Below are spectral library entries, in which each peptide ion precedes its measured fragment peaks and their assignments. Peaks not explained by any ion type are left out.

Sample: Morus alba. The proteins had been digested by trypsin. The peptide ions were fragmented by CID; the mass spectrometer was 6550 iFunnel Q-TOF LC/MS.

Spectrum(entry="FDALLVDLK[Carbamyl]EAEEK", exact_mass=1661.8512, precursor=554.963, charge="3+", peakList={72.080: (480, "Imm-V"), 84.080: (66, "Imm-K-NH3"), 86.095: (1000, "Imm-L/I"), 120.080: (296, "Imm-F"), 130.084: (80, "y1-NH3"), 147.111: (89, "y1"), 201.122: (158, "int(DL-CO)"), 213.158: (65, "int(LV)"), 229.117: (120, "int(DL)"), 235.107: (109, "a2"), 263.101: (125, "b2"), 276.152: (107, "y2"), 380.183: (57, "y6-NH3++"), 447.221: (67, "b4"), 476.234: (146, "y4"), 560.308: (154, "b5"), 605.276: (210, "y5"), 759.352: (64, "y6-NH3"), 774.407: (62, "b7"), 776.372: (103, "y6")})
Chance of being right: 90%

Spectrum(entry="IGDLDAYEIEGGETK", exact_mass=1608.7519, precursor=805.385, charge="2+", peakList={86.095: (960, "Imm-L/I"), 129.102: (117, "y1-H2O"), 147.113: (264, "y1"), 171.115: (170, "b2"), 187.071: (263, "int(DA)"), 286.138: (1000, "b3"), 371.226: (493, "a4"), 399.220: (308, "b4"), 491.244: (574, "y5"), 496.243: (180, "b5-H2O"), 514.248: (855, "b5"), 557.294: (176, "a6"), 585.293: (758, "b6"), 620.286: (439, "y6"), 748.345: (463, "b7"), 796.373: (304, "prec-H2O++"), 796.875: (609, "prec-NH3++"), 844.397: (116, "y8-H2O"), 859.368: (316, "b8-H2O"), 862.410: (525, "y8"), 1025.472: (417, "y9"), 1096.510: (524, "y10"), 1211.541: (613, "y11"), 1324.627: (176, "y12")})
Chance of being right: 99%

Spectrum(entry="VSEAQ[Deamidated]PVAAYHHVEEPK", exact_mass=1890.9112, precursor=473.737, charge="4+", peakList={70.064: (404, "Imm-P"), 72.080: (1000, "Imm-V"), 84.044: (59, "Imm-E-H2O"), 102.054: (55, "Imm-E"), 136.074: (111, "Imm-Y"), 159.112: (86, "a2"), 187.106: (77, "b2"), 189.088: (115, "int(SE-CO)"), 201.087: (54, "int(EA)"), 217.079: (129, "int(SE)"), 244.168: (232, "y2"), 355.194: (45, "y3-H2O"), 369.175: (38, "b4-H2O"), 369.691: (40, "y6++"), 387.184: (100, "b4"), 394.196: (44, "y10+++"), 417.159: (75, "int(SEAQ[Deamidated])"), 438.223: (40, "y7++"), 459.571: (227, "y12+++"), 502.246: (60, "y4"), 516.227: (120, "b5"), 526.261: (47, "y14+++"), 555.276: (129, "y9++"), 569.279: (47, "y15+++"), 590.789: (581, "y10++"), 595.260: (60, "b6-H2O"), 601.312: (65, "y5"), 613.273: (75, "b6"), 640.320: (55, "y11++"), 688.854: (183, "y12++"), 744.372: (46, "y13-H2O++")})
Chance of being right: 90%
Other candidates: VSEAQPVAAYHHVEEPK selected as M+1 (prob. 5%)